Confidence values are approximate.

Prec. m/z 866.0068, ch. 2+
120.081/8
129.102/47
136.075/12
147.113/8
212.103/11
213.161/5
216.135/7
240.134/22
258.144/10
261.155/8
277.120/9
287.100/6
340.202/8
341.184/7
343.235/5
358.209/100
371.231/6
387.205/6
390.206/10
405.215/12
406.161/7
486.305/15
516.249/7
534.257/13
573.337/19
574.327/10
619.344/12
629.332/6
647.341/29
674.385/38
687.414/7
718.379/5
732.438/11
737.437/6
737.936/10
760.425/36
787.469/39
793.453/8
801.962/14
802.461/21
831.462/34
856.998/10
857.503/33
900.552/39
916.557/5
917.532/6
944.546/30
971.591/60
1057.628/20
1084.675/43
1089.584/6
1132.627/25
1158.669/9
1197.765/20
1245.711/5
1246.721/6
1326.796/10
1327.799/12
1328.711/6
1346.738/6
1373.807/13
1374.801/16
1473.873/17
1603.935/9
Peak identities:
ion	m/z
y1	147.11
y2	261.16
y3	358.21
y4	486.31
y5	573.34
y6	674.39
y7	787.47
y8	900.55
y9	971.59
y10	1084.68
y11	1197.77
y12	1326.80
y13	1473.87
y13++	737.44
y14++	801.96
b2	258.14
b3	405.22
b4	534.26
b5	647.34
b6	760.43
b7	831.46
b8	944.55
b9	1057.63
b10	1158.67
b11	1245.71
b12	1373.81
b12++	687.41
y1-H2O	129.10
y3-NH3	341.18
y14-NH3++	793.45
b2-H2O	240.13
b3-H2O	387.21
b4-H2O	516.25
b5-H2O	629.33
a5	619.34
a8	916.56
prec-H2O++	857.00
prec-NH3++	857.50
PN internal	212.10
SK internal	216.14
EF internal	277.12
FEL internal	390.21
EFE internal	406.16
Imm-F	120.08
y13++ 13C	737.94
y14++ 13C	802.46
b11 13C	1246.72
y12 13C	1327.80
b12 13C	1374.80
Sequences that fit:
1. KEFELLALLTSKPNK (confidence 99%)
Precursor mass error: +0.7 ppm | Bond coverage: 14 of 14 | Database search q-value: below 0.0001 | Source protein: Phosphate regulon transcriptional regulatory protein PhoB (Celly_0887, F0RD32) | Species: Cellulophaga lytica | Neutral mass: 1729.999 Da | Order not fixed by the main ion series: none

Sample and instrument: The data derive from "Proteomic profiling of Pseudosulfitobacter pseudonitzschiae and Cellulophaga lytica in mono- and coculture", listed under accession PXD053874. Organisms in this study: Cellulophaga lytica and Pseudosulfitobacter pseudonitzschiae. Sample details: material: cells from agar colonies; medium: RMAR agar (1.2% agar). The digestion used trypsin. The mass spectrometer used was Orbitrap Exploris 480, with HCD as the fragmentation method.